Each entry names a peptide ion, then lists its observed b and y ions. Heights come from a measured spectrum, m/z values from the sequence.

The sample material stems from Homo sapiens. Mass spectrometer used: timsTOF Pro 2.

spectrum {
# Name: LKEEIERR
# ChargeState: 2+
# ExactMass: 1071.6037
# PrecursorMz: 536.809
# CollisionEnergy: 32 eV
#MZ	int %	annotation
331.220	85.8	y2
371.229	22.2	b3
460.263	100.0	y3
500.271	42.4	b4
573.347	28.3	y4
702.389	24.2	y5
742.398	40.4	b6
831.432	10.1	y6
898.499	22.2	b7
}

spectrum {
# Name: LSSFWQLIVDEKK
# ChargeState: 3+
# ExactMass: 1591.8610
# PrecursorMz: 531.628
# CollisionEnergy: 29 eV
#MZ	int %	annotation
404.250	35.0	y3
519.277	81.7	y4
579.830	46.7	y9++
618.346	100.0	y5
621.303	93.3	b5
731.430	98.3	y6
740.396	60.0	y12++
749.362	20.0	b6
844.514	20.0	y7
972.572	41.7	y8
}

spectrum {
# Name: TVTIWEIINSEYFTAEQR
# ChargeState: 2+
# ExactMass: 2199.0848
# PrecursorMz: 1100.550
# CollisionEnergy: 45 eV
#MZ	int %	annotation
302.171	65.0	b3
303.178	10.7	y2
415.255	42.7	b4
432.220	100.0	y3
503.257	51.5	y4
601.334	35.9	b5
604.305	9.7	y5
730.377	56.3	b6
751.373	53.4	y6
843.461	30.1	b7
914.437	44.7	y7
956.545	45.6	b8
1043.479	53.4	y8
1070.588	20.4	b9
1130.511	23.3	y9
1157.620	23.3	b10
1244.554	44.7	y10
1357.638	10.7	y11
1449.726	26.2	b12
1470.722	31.1	y12
1599.765	25.2	y13
}

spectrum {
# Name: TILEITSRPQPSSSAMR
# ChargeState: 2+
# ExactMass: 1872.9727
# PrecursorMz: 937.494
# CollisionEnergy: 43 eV
#MZ	int %	annotation
457.266	16.3	b4
464.229	75.6	y4
551.261	24.4	y5
671.397	51.2	b6
914.531	100.0	b8
960.457	66.3	y9
1497.791	12.8	b14
}

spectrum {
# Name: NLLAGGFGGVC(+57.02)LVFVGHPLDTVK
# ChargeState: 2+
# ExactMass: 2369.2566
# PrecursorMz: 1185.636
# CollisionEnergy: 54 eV
#MZ	int %	annotation
341.218	64.6	b3
347.229	35.4	y3
412.255	36.9	b4
462.256	86.1	y4
469.277	15.4	b5
526.298	49.2	b6
575.340	100.0	y5
672.393	63.1	y6
673.367	16.9	b7
730.388	69.2	b8
787.410	20.0	b9
809.452	18.5	y7
866.473	52.3	y8
886.478	16.9	b10
965.541	15.4	y9
1046.509	43.1	b11
1112.610	58.4	y10
1211.678	70.8	y11
1504.798	49.2	b15
1697.904	15.4	y16
1698.878	18.5	b17
}

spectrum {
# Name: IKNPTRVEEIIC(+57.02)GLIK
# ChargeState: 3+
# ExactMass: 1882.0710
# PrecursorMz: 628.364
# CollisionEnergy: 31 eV
#MZ	int %	annotation
260.197	100.0	y2
356.229	62.6	b3
453.282	34.7	b4
534.296	84.0	b9++
590.333	69.3	y5
590.838	32.0	b10++
703.417	13.3	y6
755.906	48.0	b13++
764.432	36.0	y13++
821.453	72.0	y14++
885.501	13.3	y15++
1067.584	54.7	b9
}

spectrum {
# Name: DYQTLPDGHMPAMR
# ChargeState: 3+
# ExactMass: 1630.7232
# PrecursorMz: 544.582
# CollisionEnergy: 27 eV
#MZ	int %	annotation
400.189	63.7	y7++
407.156	30.4	b3
457.702	54.9	y8++
474.249	48.0	y4
506.229	100.0	y9++
562.771	42.2	y10++
605.290	13.7	y5
613.294	58.8	y11++
742.349	41.2	y6
799.370	58.8	y7
914.397	41.2	y8
1011.450	24.5	y9
1124.534	27.4	y10
}

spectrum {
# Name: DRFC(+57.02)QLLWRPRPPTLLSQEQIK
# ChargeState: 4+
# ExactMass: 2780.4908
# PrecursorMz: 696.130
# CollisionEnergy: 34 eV
#MZ	int %	annotation
260.197	9.9	y2
388.255	24.8	y3
410.692	64.4	b6++
467.234	11.9	b7++
560.274	56.4	b8++
579.234	27.7	b4
638.324	64.4	b9++
707.293	100.0	b5
732.389	38.6	y6
753.936	35.6	y13++
764.901	50.5	b11++
845.473	32.7	y7
1119.540	9.9	b8
1156.657	10.9	y10
1197.629	59.4	b19++
}